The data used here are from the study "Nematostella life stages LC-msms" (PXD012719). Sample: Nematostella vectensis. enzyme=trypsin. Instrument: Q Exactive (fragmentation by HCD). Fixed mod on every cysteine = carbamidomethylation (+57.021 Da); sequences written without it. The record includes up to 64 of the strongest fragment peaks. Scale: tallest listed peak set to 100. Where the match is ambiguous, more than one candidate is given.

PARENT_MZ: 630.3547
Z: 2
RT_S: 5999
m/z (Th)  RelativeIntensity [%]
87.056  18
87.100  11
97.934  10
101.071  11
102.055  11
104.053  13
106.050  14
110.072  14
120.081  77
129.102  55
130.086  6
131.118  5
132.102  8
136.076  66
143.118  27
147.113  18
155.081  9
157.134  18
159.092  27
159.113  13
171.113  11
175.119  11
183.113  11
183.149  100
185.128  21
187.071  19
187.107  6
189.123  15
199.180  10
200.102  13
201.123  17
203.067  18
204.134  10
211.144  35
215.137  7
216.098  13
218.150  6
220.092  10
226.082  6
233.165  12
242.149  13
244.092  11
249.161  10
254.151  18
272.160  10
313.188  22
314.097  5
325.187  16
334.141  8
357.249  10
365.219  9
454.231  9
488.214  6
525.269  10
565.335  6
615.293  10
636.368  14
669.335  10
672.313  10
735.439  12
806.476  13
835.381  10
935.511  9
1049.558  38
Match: PINEAVASLFAK (firm)
Elemental formula: C58H94N14O17
Monoisotopic mass: 1258.6921 Da
Precursor mass error: +2.1 ppm
Precursor neutral mass: 1258.695 Da
Assignments: {"87.056": "N immonium", "102.055": "E immonium", "120.081": "F immonium", "129.102": "y1-H2O", "130.086": "y1-NH3", "147.113": "y1", "183.149": "a2", "201.123": "y2-NH3", "211.144": "b2", "218.150": "y2", "242.149": "int AVA", "254.151": "int ASL-H2O", "272.160": "int ASL", "325.187": "b3", "365.219": "y3", "454.231": "b4", "525.269": "b5", "565.335": "y5", "636.368": "y6", "735.439": "y7", "806.476": "y8", "935.511": "y9", "1049.558": "y10"}